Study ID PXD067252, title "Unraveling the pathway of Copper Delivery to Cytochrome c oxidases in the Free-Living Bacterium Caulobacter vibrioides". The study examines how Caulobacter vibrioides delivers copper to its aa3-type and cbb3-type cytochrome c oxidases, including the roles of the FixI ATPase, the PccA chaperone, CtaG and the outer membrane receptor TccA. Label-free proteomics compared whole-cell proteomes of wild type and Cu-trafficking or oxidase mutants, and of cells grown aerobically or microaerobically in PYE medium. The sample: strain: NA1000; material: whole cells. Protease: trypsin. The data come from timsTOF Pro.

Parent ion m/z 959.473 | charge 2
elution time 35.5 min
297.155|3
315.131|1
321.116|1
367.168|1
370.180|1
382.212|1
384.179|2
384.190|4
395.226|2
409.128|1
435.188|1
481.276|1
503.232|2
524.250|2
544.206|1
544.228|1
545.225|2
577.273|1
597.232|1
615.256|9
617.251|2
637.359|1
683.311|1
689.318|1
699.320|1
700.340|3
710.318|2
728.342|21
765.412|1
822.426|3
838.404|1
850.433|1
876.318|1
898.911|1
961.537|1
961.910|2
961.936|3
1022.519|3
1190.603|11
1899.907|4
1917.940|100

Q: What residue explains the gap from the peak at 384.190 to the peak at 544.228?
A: Gap: 160.038 | Match: cysteine (C) with carbamidomethylation | Residue mass: 160.031

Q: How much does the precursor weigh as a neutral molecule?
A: 1916.931 Da; that is (m/z − 1.00728) times 2.

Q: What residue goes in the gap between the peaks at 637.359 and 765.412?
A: Here the gap is 128.053, a match for glutamine (Q) with its residue mass of 128.059.

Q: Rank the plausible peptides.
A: PQASC[+57.0215]ALPAAEGQEIFTK
Assignment confidence: 0.99

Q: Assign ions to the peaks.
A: 297.155 (b3+), 315.131 (internal EGQ), 367.168 (b4-NH3+), 384.190 (b4+), 395.226 (y3+), 544.228 (b5+), 615.256 (b6+), 637.359 (y5+), 700.340 (a7+), 710.318 (b7-H2O+), 728.342 (b7+), 765.412 (y6+), 822.426 (y7+), 838.404 (y16-NH3++), 1022.519 (y9+), 1190.603 (y11+), 1917.940 (prec+)